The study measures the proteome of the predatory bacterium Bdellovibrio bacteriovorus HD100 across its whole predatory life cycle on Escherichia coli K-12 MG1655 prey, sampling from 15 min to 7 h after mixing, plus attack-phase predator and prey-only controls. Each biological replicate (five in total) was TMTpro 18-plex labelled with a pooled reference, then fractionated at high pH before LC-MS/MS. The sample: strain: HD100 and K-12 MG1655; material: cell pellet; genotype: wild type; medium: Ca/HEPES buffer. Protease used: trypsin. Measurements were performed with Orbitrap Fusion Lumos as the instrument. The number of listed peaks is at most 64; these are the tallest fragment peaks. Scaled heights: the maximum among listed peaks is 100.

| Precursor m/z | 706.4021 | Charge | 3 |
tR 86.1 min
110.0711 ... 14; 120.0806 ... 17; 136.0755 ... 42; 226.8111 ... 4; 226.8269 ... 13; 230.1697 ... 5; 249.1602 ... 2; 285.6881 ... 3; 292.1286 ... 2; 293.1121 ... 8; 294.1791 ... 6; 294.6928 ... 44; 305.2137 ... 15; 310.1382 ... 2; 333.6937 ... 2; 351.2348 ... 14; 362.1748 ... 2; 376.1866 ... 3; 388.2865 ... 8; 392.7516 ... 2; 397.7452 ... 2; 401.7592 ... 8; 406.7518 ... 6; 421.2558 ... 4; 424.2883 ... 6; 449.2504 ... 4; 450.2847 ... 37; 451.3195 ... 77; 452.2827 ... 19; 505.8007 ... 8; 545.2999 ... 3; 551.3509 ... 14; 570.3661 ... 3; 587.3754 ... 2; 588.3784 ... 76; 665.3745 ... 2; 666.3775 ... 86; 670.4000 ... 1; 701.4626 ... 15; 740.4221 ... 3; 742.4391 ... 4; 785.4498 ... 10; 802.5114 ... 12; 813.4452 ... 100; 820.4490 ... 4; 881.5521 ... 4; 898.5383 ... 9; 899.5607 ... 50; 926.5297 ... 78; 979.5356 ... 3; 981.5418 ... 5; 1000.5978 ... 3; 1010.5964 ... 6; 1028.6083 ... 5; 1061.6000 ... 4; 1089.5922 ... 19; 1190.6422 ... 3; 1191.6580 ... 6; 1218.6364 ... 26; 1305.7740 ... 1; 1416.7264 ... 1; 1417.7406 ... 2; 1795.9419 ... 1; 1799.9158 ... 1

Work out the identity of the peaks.
451.3195 [y1] | 588.3784 [y2] | 294.6928 [y2^2] | 701.4626 [y3] | 351.2348 [y3^2] | 802.5114 [y4] | 401.7592 [y4^2] | 899.5607 [y5] | 450.2847 [y5^2] | 1028.6083 [y6] | 1191.6580 [y7] | 452.2827 [b1] | 551.3509 [b2] | 666.3775 [b3] | 813.4452 [b4] | 926.5297 [b5] | 1089.5922 [b6] | 1218.6364 [b7] | 1416.7264 [b9] | 570.3661 [y2-18] | 392.7516 [y4-18^2] | 881.5521 [y5-18] | 1010.5964 [y6-18] | 505.8007 [y6-18^2] | 424.2883 [a1] | 785.4498 [a4] | 898.5383 [a5] | 1061.6000 [a6] | 1190.6422 [a7] | 293.1121 [int YE] | 376.1866 [int DFL] | 449.2504 [int PTLH] | 110.0711 [imm H] | 120.0806 [imm F] | 136.0755 [imm Y] | 305.2137 [cleaved tag] | 1417.7406 [b9 isotope]

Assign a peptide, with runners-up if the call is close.
(tmtpro)-FVDFLYEPTLHK(tmtpro) (99%)

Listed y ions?
y1, y2, y3, y4, y5, y6 and y7.

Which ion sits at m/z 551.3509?
At m/z 551.3509: b2, corresponding to the first 2 residues (FV), charge 1+.

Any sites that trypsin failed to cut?
Zero.